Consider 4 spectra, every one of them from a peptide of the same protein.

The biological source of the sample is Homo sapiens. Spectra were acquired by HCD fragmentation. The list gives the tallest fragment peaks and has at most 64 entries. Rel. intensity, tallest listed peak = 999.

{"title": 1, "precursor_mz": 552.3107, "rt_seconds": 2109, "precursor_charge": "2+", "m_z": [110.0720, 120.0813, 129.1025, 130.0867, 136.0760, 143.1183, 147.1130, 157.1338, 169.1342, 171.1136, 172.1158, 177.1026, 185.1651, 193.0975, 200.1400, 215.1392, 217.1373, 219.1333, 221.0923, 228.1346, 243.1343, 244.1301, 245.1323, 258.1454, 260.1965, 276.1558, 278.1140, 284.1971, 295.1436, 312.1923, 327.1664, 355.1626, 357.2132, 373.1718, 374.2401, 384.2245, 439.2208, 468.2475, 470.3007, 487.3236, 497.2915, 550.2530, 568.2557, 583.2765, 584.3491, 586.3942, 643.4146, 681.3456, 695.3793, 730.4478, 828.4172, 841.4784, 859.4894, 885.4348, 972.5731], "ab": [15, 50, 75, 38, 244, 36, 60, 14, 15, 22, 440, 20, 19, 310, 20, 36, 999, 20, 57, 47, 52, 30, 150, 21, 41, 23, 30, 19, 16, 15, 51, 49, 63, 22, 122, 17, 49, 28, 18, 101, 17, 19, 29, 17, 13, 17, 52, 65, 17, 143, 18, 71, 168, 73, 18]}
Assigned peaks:
y1-H2O+ 129.1025
y1-NH3+ 130.0867
y1+ 147.1130
int. IN-CO 200.1400
int. IE-CO 215.1392
a2+ 217.1373
int. IN 228.1346
int. IE 243.1343
int. SGV 244.1301
b2+ 245.1323
y2+ 260.1965
y3-NH3+ 357.2132
int. ESGV 373.1718
y3+ 374.2401
int. GVIN 384.2245
y4-NH3+ 470.3007
y4+ 487.3236
y5+ 586.3942
y6+ 643.4146
y7+ 730.4478
y8-H2O+ 841.4784
y8+ 859.4894
y9+ 972.5731
Proposed peptides: {"MIESGVINLK": "99%"}

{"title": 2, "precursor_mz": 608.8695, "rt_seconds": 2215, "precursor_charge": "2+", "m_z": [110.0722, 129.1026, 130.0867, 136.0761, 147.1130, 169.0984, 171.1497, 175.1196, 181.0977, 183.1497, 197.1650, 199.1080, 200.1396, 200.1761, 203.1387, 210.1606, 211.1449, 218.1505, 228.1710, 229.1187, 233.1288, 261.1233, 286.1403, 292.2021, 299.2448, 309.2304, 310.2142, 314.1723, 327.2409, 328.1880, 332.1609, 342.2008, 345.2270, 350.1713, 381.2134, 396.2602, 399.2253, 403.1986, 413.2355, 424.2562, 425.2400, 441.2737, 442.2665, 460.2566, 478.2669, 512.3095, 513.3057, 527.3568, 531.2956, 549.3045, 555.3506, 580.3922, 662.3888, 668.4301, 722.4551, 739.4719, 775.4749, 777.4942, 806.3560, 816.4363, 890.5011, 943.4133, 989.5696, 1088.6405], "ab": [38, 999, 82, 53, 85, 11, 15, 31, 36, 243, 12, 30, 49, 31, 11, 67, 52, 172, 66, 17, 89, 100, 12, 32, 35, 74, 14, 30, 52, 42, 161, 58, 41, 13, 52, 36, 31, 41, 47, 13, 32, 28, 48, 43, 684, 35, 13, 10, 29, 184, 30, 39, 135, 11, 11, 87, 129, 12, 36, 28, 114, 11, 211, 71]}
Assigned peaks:
y1-H2O+ 129.1026
y1-NH3+ 130.0867
imm Y 136.0761
y1+ 147.1130
int. AP 169.0984
y2-H2O+ 200.1396
a2+ 200.1761
b2-H2O+ 210.1606
b2-NH3+ 211.1449
y2+ 218.1505
b2+ 228.1710
int. DL 229.1187
int. PY-CO 233.1288
int. PY 261.1233
a3+ 299.2448
b3-H2O+ 309.2304
b3-NH3+ 310.2142
int. VVD 314.1723
b3+ 327.2409
int. VDL 328.1880
int. APY 332.1609
int. DLL 342.2008
y3+ 381.2134
int. APYA 403.1986
b4-H2O+ 424.2562
b4-NH3+ 425.2400
int. VDLL 441.2737
b4+ 442.2665
y4-H2O+ 460.2566
y4+ 478.2669
a5+ 527.3568
y5+ 549.3045
b5+ 555.3506
y6+ 662.3888
b6+ 668.4301
b7+ 739.4719
y7+ 775.4749
y8+ 890.5011
y9+ 989.5696
y10+ 1088.6405
Proposed peptides: {"KVVDLLAPYAK": "99%"}

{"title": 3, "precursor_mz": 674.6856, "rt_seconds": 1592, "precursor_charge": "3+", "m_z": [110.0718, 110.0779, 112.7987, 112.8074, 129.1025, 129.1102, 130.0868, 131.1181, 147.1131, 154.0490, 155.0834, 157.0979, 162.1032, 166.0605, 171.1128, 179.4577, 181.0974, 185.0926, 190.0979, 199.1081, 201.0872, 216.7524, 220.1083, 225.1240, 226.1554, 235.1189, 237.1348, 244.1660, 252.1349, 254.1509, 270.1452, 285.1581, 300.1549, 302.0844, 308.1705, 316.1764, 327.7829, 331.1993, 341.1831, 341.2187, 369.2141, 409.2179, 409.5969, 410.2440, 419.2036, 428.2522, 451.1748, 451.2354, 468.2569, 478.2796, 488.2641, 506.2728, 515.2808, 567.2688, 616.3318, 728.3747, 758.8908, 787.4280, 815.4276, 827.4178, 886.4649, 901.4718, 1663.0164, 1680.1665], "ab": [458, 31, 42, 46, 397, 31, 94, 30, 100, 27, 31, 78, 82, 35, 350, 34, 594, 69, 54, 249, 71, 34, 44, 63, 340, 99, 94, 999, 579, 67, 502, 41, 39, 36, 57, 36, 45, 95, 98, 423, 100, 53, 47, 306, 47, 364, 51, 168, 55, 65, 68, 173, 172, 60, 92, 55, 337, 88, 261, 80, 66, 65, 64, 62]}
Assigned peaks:
imm H 110.0718
y1-H2O+ 129.1025
y1-NH3+ 130.0868
y1+ 147.1131
y3-H2O++ 157.0979
a2+ 171.1128
b2-H2O+ 181.0974
int. SP 185.0926
b2+ 199.1081
y2-H2O+ 226.1554
int. HP 235.1189
int. VH 237.1348
y2+ 244.1660
b3-H2O+ 252.1349
b3+ 270.1452
y6-NH3++ 300.1549
int. AVH 308.1705
y3+ 331.1993
a4+ 341.2187
b4+ 369.2141
int. TAVH 409.2179
y4-H2O+ 410.2440
y4+ 428.2522
int. PVRD 468.2569
a5+ 478.2796
b5-H2O+ 488.2641
b5+ 506.2728
y5+ 515.2808
y6+ 616.3318
y14++ 758.8908
y8+ 815.4276
y15++ 827.4178
y9+ 886.4649
Proposed peptides: {"PTAVHPVRDYAAQTSPSPK": "99%"}

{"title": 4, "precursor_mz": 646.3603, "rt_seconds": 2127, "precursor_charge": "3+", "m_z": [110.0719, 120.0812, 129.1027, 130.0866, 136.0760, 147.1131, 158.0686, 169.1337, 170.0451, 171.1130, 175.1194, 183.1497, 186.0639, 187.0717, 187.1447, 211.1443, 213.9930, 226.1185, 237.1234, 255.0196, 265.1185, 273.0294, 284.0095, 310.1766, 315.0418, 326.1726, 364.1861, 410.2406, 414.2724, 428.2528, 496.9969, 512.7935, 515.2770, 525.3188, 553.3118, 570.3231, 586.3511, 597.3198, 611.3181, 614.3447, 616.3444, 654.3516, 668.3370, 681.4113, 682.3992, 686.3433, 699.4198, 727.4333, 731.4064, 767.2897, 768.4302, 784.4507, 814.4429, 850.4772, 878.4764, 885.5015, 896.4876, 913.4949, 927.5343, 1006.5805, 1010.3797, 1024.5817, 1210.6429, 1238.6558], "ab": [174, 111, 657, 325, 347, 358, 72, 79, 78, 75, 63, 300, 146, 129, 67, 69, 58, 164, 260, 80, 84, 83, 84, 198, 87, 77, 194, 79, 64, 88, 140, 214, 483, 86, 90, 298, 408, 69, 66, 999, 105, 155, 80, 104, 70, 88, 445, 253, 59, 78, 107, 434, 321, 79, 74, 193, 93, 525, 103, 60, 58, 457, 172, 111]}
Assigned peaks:
y1-H2O+ 129.1027
y1-NH3+ 130.0866
y1+ 147.1131
int. IG 171.1130
int. PI-CO 183.1497
int. GE 187.0717
int. PI 211.1443
int. PID 326.1726
y4+ 414.2724
y9++ 512.7935
b4+ 515.2770
b10-H2O++ 553.3118
a5+ 586.3511
b5-NH3+ 597.3198
b11-NH3++ 611.3181
b5+ 614.3447
int. PIDERG 668.3370
y6-H2O+ 681.4113
y6+ 699.4198
b6+ 727.4333
b7+ 784.4507
y7+ 814.4429
a8+ 885.5015
b8+ 913.4949
y8+ 927.5343
y9+ 1024.5817
y11+ 1210.6429
b11+ 1238.6558
Proposed peptides: {"RIMNVIGEPIDERGPIK": "99%"}

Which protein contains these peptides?
ATP synthase F(1) complex subunit beta, mitochondrial (ATP5F1B, P06576).

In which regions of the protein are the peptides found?
PTAVHPVRDYAAQTSPSPK (37-55), RIMNVIGEPIDERGPIK (143-159), KVVDLLAPYAK (188-198), MIESGVINLK (250-259).

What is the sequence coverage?
They cover 57 of 529 residues (11%).